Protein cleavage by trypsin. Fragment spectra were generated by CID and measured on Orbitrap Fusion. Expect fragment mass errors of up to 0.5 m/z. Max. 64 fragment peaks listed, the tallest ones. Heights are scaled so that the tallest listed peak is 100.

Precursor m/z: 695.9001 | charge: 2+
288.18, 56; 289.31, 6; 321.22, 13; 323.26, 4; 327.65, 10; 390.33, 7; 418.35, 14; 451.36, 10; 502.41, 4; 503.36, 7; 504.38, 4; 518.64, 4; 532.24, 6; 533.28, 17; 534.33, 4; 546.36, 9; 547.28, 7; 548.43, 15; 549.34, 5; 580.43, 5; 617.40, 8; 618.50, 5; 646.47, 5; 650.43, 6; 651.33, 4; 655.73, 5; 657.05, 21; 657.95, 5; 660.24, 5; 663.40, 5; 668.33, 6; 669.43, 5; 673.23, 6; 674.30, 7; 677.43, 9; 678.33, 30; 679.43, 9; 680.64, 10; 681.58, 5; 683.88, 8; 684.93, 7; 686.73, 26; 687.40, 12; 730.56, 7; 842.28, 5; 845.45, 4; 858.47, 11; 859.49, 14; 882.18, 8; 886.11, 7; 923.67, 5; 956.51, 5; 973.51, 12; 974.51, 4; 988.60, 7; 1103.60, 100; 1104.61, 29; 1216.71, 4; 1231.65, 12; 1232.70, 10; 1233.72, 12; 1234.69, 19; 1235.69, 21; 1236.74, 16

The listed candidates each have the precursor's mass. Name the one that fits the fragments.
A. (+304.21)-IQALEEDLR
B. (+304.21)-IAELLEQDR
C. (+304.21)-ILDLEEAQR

(+304.21)-IQALEEDLR, labeled A. b and y ions matched to peaks: 12 for A, 7 for B and 5 for C.

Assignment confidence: 0.99
Ions assigned:
288.18	y2 +LR
532.24	y4 +ED
845.45	y7 +ALE
973.51	y8 +Q
418.35	b1 +(+304.21)-I
546.36	b2 +Q
617.40	b3 +A
730.56	b4 +L
859.49	b5 +E
988.60	b6 +E
1103.60	b7 +D
1216.71	b8 +L
956.51	y8-NH3
390.33	a1
686.73	p-H2O^2
974.51	y8+i
1104.61	b7+i